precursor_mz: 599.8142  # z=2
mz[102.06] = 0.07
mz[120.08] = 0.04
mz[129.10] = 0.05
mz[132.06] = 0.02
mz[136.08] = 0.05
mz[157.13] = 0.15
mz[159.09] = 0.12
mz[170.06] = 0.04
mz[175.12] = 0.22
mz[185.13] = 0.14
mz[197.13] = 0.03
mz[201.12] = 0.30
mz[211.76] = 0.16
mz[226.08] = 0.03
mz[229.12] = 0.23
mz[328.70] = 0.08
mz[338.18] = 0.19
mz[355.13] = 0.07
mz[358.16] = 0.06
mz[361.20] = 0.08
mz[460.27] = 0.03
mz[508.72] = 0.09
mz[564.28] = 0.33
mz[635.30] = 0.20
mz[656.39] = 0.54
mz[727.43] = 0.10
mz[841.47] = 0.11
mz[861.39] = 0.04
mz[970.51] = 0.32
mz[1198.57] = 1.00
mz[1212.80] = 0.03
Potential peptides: {"VEENAPVVWR": "very strong, 99%"}
Modifications: none
Molecular formula: C54H83N15O16
Precursor mass error: -0.3 ppm
Backbone bonds with an ion: 7 of 9
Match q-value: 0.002
Marked peaks:
| m/z | ion |
|---|---|
| 102.06 | imm E |
| 159.09 | imm W |
| 175.12 | y1 |
| 197.13 | int. PV |
| 201.12 | a2 |
| 229.12 | b2 |
| 328.70 | y5(2+) |
| 358.16 | b3 |
| 361.20 | y2 |
| 460.27 | y3 |
| 656.39 | y5 |
| 727.43 | y6 |
| 841.47 | y7 |
| 970.51 | y8 |

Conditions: The sample was sourced from Bacillus subtilis subsp. subtilis str. 168. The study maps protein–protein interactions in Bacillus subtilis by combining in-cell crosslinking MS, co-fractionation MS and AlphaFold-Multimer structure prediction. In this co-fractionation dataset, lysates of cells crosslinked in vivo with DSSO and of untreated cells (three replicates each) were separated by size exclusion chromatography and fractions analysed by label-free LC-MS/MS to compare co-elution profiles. Recorded for this sample: strain: 168. enzyme=trypsin. Recorded on Q Exactive.